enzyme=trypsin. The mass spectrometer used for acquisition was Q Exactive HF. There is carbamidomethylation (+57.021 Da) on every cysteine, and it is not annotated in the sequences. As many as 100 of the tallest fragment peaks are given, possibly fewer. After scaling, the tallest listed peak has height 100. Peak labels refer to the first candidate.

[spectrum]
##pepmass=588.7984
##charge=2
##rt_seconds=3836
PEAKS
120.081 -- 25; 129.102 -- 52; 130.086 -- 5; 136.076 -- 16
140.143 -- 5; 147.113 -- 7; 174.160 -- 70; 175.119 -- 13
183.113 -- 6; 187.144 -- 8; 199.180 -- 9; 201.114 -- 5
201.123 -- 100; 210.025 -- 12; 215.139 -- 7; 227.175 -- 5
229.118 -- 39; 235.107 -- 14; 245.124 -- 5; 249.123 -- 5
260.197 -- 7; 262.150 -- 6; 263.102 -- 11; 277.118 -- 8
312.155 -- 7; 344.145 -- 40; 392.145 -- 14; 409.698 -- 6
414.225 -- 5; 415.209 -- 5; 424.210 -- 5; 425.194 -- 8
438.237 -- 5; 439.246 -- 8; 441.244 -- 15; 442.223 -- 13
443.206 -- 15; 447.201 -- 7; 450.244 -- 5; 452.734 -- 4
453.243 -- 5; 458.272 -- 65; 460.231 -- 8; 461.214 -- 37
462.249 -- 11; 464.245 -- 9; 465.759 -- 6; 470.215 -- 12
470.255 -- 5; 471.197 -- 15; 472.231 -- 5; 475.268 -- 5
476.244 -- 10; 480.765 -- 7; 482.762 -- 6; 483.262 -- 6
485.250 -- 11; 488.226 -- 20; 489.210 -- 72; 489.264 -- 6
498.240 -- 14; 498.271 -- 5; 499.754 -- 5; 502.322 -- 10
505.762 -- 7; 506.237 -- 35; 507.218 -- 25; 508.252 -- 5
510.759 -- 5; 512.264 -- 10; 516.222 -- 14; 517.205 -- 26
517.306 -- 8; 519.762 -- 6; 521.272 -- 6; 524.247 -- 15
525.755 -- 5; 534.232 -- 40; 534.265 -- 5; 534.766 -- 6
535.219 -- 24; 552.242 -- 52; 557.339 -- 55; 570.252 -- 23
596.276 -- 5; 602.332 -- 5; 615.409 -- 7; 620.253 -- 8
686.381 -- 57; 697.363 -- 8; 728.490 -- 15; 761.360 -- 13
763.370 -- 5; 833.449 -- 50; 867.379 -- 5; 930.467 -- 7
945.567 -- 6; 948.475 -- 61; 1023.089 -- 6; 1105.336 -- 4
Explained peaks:
120.081	imm. F
175.119	y1
201.123	a2
229.118	b2
245.124	y2-NH3
262.150	y2
344.145	b3
392.145	internal DFE
441.244	y4-NH3
458.272	y4
557.339	y5
620.253	b5
686.381	y6
833.449	y7
930.467	y8-H2O
948.475	y8
Possible sequences:
#1 DLDFEVPVSR (99%)
PTMs: none
Chemical formula: C52H81N13O18
Intensity explained: 35%
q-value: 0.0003
Observed mass: 1175.582 Da